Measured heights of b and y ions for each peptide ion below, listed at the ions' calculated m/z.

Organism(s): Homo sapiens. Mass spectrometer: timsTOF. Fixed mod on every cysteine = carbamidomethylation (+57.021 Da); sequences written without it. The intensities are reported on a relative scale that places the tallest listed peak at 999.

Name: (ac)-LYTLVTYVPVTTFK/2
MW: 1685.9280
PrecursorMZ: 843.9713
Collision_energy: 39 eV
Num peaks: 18
294.181 209 y2
319.165 307 b2
395.229 266 y3
420.213 798 b3
496.277 54 y4
533.297 498 b4
595.345 66 y5
632.365 587 b5
692.398 999 y6
733.413 312 b6
791.466 567 y7
896.476 100 b7
954.529 423 y8
995.545 112 b8
1055.577 958 y9
1154.646 328 y10
1267.730 141 y11
1368.777 127 y12

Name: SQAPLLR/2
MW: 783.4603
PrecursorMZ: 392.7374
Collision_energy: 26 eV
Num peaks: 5
287.135 233 b3
401.287 169 y3
498.340 999 y4
569.377 517 y5
610.356 159 b6

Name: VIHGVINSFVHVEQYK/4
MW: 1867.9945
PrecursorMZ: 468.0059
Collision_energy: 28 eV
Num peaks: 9
350.219 418 b3
407.240 999 b4
506.309 749 b5
568.790 179 y9 2+
666.346 451 y5
733.436 190 b7
803.405 326 y6
820.468 201 b8
902.473 315 y7

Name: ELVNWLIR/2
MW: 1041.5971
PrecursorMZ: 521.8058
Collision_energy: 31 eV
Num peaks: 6
288.203 99 y2
401.287 254 y3
587.366 401 y4
701.409 999 y5
800.478 488 y6
913.562 242 y7

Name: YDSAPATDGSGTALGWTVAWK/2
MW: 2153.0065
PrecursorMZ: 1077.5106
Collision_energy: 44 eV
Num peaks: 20
333.192 636 y2
366.130 666 b3
404.229 454 y3
437.167 386 b4
503.298 356 y4
604.345 424 y5
605.257 280 b6
706.304 280 b7
790.425 394 y6
847.446 371 y7
878.353 439 b9
960.530 386 y8
965.385 333 b10
1022.406 371 b11
1031.567 303 y9
1189.636 363 y11
1307.575 999 b14
1333.690 371 y13
1448.717 288 y14
1550.676 386 b16

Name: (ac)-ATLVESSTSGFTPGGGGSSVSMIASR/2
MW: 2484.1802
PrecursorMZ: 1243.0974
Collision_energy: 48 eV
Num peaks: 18
262.151 446 y2
333.188 859 y3
446.272 999 y4
556.298 595 b5
577.313 446 y5
643.330 363 b6
664.345 363 y6
730.362 471 b7
850.445 462 y8
918.441 429 b9
975.463 396 b10
994.499 413 y10
1122.531 256 b11
1165.563 768 y13
1223.579 495 b12
1262.616 710 y14
1363.663 421 y15
1654.785 429 y18

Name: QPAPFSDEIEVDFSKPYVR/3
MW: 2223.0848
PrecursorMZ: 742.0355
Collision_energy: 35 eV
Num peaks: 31
226.119 424 b2
297.156 277 b3
394.208 364 b4
437.251 261 y3
448.753 411 y7 2+
506.267 124 y8 2+
534.303 581 y4
541.277 277 b5
555.801 444 y9 2+
620.322 555 y10 2+
662.398 344 y5
676.864 408 y11 2+
741.385 348 y12 2+
743.336 110 b7
749.430 301 y6
798.899 705 y13 2+
842.415 999 y14 2+
872.378 200 b8
896.499 187 y7
915.949 314 y15 2+
964.475 812 y16 2+
985.463 257 b9
999.994 822 y17 2+
1011.526 672 y8
1048.520 348 y18 2+
1110.594 281 y9
1114.505 274 b10
1239.637 328 y10
1352.721 127 y11
1475.669 97 b13
1481.763 124 y12

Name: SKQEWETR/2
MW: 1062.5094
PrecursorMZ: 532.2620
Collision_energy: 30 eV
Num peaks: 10
216.134 497 b2
276.167 587 y2
405.209 421 y3
473.235 166 b4
591.289 869 y4
659.315 220 b5
720.331 999 y5
788.357 269 b6
848.390 650 y6
889.405 985 b7

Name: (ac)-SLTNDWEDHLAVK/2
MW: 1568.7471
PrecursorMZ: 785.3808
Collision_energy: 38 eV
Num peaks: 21
243.134 537 b2
246.181 924 y2
317.218 798 y3
344.182 527 b3
430.302 326 y4
458.225 377 b4
567.361 999 y5
573.251 166 b5
682.388 231 y6
759.331 356 b6
811.431 512 y7
888.373 251 b7
997.510 326 y8
1003.400 241 b8
1112.537 281 y9
1140.459 316 b9
1226.580 391 y10
1253.543 211 b10
1324.580 120 b11
1327.628 367 y11
1423.649 367 b12

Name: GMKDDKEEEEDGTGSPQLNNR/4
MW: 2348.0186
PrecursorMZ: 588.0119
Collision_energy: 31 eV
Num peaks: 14
371.204 578 y6 2+
403.205 343 y3
516.289 137 y4
522.265 264 y10 2+
531.724 455 b9 2+
547.218 490 b5
579.779 328 y11 2+
644.347 294 y5
675.313 294 b6
732.793 495 b13 2+
741.400 446 y6
761.304 407 b14 2+
804.820 999 b15 2+
933.398 637 b8